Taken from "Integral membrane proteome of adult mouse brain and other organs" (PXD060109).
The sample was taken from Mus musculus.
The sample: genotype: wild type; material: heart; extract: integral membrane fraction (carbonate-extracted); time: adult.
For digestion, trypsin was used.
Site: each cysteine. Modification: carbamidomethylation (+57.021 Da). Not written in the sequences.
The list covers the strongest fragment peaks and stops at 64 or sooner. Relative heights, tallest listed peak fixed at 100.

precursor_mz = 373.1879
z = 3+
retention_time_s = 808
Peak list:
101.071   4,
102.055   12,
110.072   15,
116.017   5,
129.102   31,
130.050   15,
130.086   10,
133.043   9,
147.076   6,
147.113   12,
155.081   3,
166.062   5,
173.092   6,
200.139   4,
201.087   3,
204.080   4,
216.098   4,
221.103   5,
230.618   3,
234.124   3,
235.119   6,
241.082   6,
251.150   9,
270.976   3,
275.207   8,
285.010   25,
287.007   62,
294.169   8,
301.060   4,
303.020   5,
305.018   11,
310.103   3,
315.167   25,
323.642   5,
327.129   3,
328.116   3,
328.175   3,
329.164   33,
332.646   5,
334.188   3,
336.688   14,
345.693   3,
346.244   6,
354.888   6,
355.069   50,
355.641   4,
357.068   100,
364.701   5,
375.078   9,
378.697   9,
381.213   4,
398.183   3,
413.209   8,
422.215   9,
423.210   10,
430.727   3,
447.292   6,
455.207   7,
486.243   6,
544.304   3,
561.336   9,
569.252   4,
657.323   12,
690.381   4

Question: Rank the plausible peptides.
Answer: RHEPHVSQQ, 0.99

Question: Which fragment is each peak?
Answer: 147.076 = y1; 294.169 = b2; 423.210 = b3; 657.323 = b5; 329.164 = b5^2; 378.697 = b6^2; 422.215 = b7^2; 486.243 = b8^2; 130.050 = y1-17; 413.209 = b7-18^2; 101.071 = imm Q; 102.055 = imm E; 110.072 = imm H